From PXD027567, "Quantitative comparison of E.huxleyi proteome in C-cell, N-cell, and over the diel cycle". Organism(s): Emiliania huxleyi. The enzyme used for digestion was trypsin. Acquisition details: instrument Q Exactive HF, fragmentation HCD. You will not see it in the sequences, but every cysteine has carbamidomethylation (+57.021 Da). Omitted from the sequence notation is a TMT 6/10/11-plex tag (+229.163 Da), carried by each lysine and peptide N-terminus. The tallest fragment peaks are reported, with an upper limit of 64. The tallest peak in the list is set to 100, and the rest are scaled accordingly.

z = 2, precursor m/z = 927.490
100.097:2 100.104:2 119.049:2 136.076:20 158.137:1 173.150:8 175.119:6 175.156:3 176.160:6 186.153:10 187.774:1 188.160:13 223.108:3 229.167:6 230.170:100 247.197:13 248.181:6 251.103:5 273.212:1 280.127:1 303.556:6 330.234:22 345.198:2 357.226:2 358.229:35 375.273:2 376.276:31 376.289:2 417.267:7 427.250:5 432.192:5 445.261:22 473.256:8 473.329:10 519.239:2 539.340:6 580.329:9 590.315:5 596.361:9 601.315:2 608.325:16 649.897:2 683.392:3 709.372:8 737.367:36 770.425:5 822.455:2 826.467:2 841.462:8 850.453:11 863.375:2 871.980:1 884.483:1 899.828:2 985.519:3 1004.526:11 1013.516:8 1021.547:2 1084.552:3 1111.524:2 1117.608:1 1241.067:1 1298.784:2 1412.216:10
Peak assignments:
136.076 → imm(Y)
223.108 → internal SY-CO
230.170 → tag ion
251.103 → internal SY
330.234 → a1
358.229 → b1
376.276 → y1
417.267 → a2
427.250 → b2-H2O
445.261 → b2
539.340 → y2
580.329 → a3
590.315 → b3-H2O
596.361 → y3
608.325 → b3
683.392 → y4
709.372 → a4
737.367 → b4
770.425 → y5
822.455 → a5
841.462 → y6
850.453 → b5
985.519 → a6
1004.526 → y7
1013.516 → b6
1084.552 → b7
1117.608 → y8
Shortlist:
#1 QSYEIYASSGYK (confidence 0.99)
Chemical formula: C79[13C]8H130N16[15N]2O26; Matched intensity: 73%; Cleavages seen: 11 of 11; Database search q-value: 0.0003; Source protein: Uncharacterized protein (EMIHUDRAFT_365759, R1D3T5); Position in protein: 194-205; Order not fixed by the main ion series: none